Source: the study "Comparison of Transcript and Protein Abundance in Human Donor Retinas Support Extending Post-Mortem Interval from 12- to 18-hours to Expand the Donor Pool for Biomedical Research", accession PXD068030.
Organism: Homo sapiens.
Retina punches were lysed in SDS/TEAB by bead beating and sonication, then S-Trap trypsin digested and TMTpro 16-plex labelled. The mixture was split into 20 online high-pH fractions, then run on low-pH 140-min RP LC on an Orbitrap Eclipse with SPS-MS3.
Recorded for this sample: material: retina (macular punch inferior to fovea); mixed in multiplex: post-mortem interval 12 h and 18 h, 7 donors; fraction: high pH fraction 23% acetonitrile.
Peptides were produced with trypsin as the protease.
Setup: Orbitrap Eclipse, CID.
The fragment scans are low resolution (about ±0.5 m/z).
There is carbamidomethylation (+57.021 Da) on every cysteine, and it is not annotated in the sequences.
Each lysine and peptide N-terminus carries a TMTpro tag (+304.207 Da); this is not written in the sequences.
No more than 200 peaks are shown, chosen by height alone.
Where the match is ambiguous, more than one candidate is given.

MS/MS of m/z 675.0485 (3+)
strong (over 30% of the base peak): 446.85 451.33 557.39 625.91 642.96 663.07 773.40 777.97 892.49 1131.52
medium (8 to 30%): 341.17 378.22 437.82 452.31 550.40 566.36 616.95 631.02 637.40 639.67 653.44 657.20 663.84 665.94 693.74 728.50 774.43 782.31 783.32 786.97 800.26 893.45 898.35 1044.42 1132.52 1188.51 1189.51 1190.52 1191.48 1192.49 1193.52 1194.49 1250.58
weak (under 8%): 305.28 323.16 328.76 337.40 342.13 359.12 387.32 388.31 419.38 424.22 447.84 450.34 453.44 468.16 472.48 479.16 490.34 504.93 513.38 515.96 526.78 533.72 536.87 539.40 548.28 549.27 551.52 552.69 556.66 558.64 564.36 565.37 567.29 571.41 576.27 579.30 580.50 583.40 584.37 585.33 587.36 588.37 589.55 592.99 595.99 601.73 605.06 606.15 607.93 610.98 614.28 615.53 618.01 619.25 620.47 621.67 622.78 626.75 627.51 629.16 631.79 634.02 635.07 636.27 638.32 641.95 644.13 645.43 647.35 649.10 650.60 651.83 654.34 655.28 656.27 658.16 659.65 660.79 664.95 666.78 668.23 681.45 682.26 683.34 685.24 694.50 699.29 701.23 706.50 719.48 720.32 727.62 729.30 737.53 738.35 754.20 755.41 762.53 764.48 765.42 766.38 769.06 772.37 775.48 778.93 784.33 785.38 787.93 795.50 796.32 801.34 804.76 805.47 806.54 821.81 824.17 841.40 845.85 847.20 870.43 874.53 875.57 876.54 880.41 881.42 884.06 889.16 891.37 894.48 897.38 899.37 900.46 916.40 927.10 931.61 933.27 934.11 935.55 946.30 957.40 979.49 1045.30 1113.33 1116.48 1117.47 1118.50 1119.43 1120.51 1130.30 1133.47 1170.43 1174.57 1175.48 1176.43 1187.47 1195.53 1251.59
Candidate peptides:
1) GGPASVPSSSPGTSVK (confidence 0.99)
Modifications: only the fixed ones | Elemental formula: C75[13C]14H149N19[15N]4O29 | Theoretical neutral mass: 2022.1243 Da | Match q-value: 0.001 | Protein: Cytoplasmic dynein 1 light intermediate chain 2 (DYNC1LI2, O43237) | Location: 398-413 | Organism: Homo sapiens | Precursor neutral mass: 2022.124 Da
Interpreted peaks:
- 446.85: y6 2+
- 451.33: y1
- 452.31: y1 isotope
- 550.40: y2
- 551.52: y2 isotope
- 557.39: b10-H2O 2+
- 566.36: b10 2+
- 587.36: b4
- 588.37: b4 isotope
- 616.95: y10-H2O 2+
- 625.91: y10 2+
- 637.40: y3
- 638.32: y3 isotope
- 693.74: b13 2+
- 728.50: b14-H2O 2+
- 755.41: b6-H2O
- 773.40: b6
- 774.43: b6 isotope
- 777.97: b15-H2O 2+
- 786.97: b15 2+
- 795.50: y5
- 874.53: y6-H2O
- 875.57: y6-H2O isotope
- 892.49: y6
- 893.45: y6 isotope
- 957.40: b8
- 979.49: y7
- 1044.42: b9
- 1045.30: b9 isotope
- 1131.52: b10
- 1132.52: b10 isotope
- 1250.58: y10
- 1251.59: y10 isotope